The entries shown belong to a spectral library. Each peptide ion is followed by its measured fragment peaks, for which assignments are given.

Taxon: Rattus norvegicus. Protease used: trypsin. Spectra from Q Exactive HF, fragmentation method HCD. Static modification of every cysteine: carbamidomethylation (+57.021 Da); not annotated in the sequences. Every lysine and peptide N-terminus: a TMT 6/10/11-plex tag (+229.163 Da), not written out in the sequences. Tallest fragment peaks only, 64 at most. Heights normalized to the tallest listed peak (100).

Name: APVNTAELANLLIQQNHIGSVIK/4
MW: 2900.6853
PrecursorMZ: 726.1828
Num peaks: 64
120.0812 8
136.0760 6
175.1190 8
201.0874 4
216.9201 11
230.1707 11 intact tag
299.1716 5 internal LAN
312.1930 4
343.2561 5
347.7070 11
356.7136 12
376.2760 34 y1
378.2350 6
383.2271 15
392.2317 10
427.2227 4
442.7568 8
447.7478 6
456.7540 13
463.3079 6
489.3604 16 y2
497.3286 6 b3
506.3098 7
506.8068 8
513.3005 7
524.2883 6
541.8254 5
542.3271 11
548.8148 6
563.8116 4
572.8145 100
578.3414 4
611.3759 8 b4
626.4261 6
662.3786 10
667.8986 4 y10-H2O 2+
668.3895 8 y10-NH3 2+
676.8985 4 y10 2+
693.3608 5
694.3876 14
711.7427 12
712.4155 14 b5
720.4131 7
732.4852 18 y5
733.4460 13 y11 2+
769.5099 4
783.4609 6 b6
788.4733 4
789.9822 13 y12 2+
794.4128 9
795.4125 11
845.5703 6 y6
846.5347 4 y13 2+
884.5190 5
903.5458 8 y14 2+
908.5004 4
912.4999 23 b7
918.0015 6
939.0587 5 y15 2+
1002.0724 4
1010.0574 5
1010.5592 9
1015.5659 5
1019.5060 4
Match confidence: 99%

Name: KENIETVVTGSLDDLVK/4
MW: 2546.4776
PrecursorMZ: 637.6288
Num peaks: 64
110.0717 16
120.0810 6
136.0758 9
173.1283 4 internal TV-CO
175.1190 6
198.0759 7
201.1237 11 internal TV
228.0972 6
229.1192 6 internal LD
230.1706 14 intact tag
267.1094 4
293.0956 4
311.1609 4
321.0898 7
322.1889 5
338.1837 4
344.1461 9 internal LDD
375.2719 4
376.2758 100 y1
433.2976 7
474.3442 5
475.3447 94 y2
491.2801 4
508.2726 4
517.8137 7
536.8252 11 b5 2+
548.3259 6
578.3452 9 b6-H2O 2+
582.3357 12
587.3475 33 b6 2+
588.3271 4
588.4353 14
589.2432 4
602.3719 23
610.3605 5
622.8837 7
627.8781 12 b7-H2O 2+
633.3790 7
672.4213 4
685.4133 9
686.4174 64 b8 2+
703.4557 13 y4
724.3772 6
727.9378 7 b9-H2O 2+
736.9407 19 b9 2+
749.4413 12
756.4453 11 b10-H2O 2+
758.4470 4
765.4541 10 b10 2+
781.4853 4
794.9752 4
795.4604 4
798.4923 9
799.9612 24 b11-H2O 2+
808.9672 14 b11 2+
818.4834 19 y5
831.4838 4
878.4886 7
884.4100 8
897.5630 14
923.0141 4
923.5309 4
980.5378 23 b14 2+
1015.5554 6
Match confidence: 99%

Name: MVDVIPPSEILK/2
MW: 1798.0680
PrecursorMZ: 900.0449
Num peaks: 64
100.0018 4
100.0575 5
110.0717 5
112.5104 3
114.1280 5
120.0811 9
136.0757 5
175.1193 6
230.1706 28 intact tag
247.1288 4
333.2161 4 a1
343.2549 3
348.1766 5
361.2106 14 b1
376.2758 29 y1
398.2109 3
398.2581 3
447.3131 4
460.2782 10 b2
469.2415 4
489.3597 10 y2
492.2664 5
506.8173 7 y7 2+
524.2717 3 internal PPSEI
540.2777 3
543.3368 3
575.3066 48 b3
578.3531 3
602.4457 5 y3
637.3533 3 internal PPSEIL
646.3799 3 a4
673.3701 3
674.3760 47 b4
717.3619 3
757.4649 5
759.4694 7 a5
786.4567 4
787.4600 77 b5
815.4337 4
816.4371 5
818.5308 3
855.5025 3
884.5187 3 b6
891.0226 3
891.5359 4 parent-NH3 2+
892.0101 4
892.4726 4
903.5205 4
914.5034 3
915.5723 10 y6
929.5192 6
1012.6264 100 y7
1028.5935 4
1062.5718 3
1115.5966 3
1125.7152 10 y8
1129.6187 5
1224.7769 8 y9
1290.6859 4
1339.8020 5 y10
1438.8618 3 y11
1439.8823 4
1641.9491 6
1645.9124 3
Match confidence: 99%

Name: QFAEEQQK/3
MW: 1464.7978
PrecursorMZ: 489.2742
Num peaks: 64
101.0715 20 imm Q
102.0554 38 imm E
110.0717 39
112.0873 6
120.0811 24 imm F
136.0758 8
158.0924 13
175.1192 52
210.0879 5
217.2829 7
229.1302 11
230.1705 57 intact tag
238.0833 6
240.0980 17
241.0813 10
244.1585 6 y2-NH3 2+
248.1810 11
259.0928 6
299.6749 8
307.6949 13
351.1264 6
358.2293 30 b1
376.2760 100 y1
391.2092 5
402.2530 6
434.2240 6
455.7818 7
457.2901 6
457.7858 84
461.2743 11
468.3020 9
477.3095 6
481.2754 8
481.7841 8
483.2481 8
487.3088 22 y2-NH3
504.3355 51 y2
505.2943 42 b2
531.7813 12
548.3466 5
576.3348 47 b3
586.3113 6
615.3693 17 y3-NH3
632.3983 10 y3
634.3196 7
635.3488 11
636.3569 20
650.3667 7
655.3347 6
677.3817 9 a4
705.3782 47 b4
726.4029 5
734.4240 7
735.4268 15
742.5060 9
751.4167 8
805.4514 7
806.4479 11
819.4893 6
820.4965 9
821.4688 7
822.4486 20
823.4497 27
834.4206 18 b5
Match confidence: 99%

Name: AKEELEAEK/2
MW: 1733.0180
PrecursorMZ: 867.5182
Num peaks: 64
107.9676 18
110.0720 9
138.0553 55
155.1257 8
158.1305 9
168.0656 26
173.1492 9
175.1192 9
175.1580 6
175.2074 8
186.0767 16
195.9221 5
204.0864 40
217.6736 6
217.7003 12
217.7199 16
217.7392 17
217.7592 12
230.1707 91 intact tag
248.1821 19
301.2101 13 b1
304.2927 19
366.1426 10
376.2762 61 y1
451.5045 5
505.3199 17 y2
576.3584 54 y3
579.8504 7 b6 2+
637.3079 15
658.4637 9 b2
679.8858 11 b8 2+
691.3714 6
705.3954 10 y4
717.4240 11 y8 2+
717.9160 11
787.5122 15 b3
788.9517 26
790.4561 21
812.9077 6
818.4850 20 y5
834.9764 6
835.4486 8
846.4931 6
857.9964 9
858.5302 31 parent-H2O 2+
858.9712 10
859.4498 9
916.5579 18 b4
917.5408 8
929.5313 7 y6-H2O
947.5220 11 y6
1029.6396 11 b5
1076.5717 15 y7
1158.6783 32 b6
1229.7291 9 b7
1358.7523 27 b8
1376.7711 8
1433.8530 9 y8
1504.8545 15
1505.8694 15
1575.9178 31
1576.9049 94
1577.9045 100
1578.4946 7
Match confidence: 99%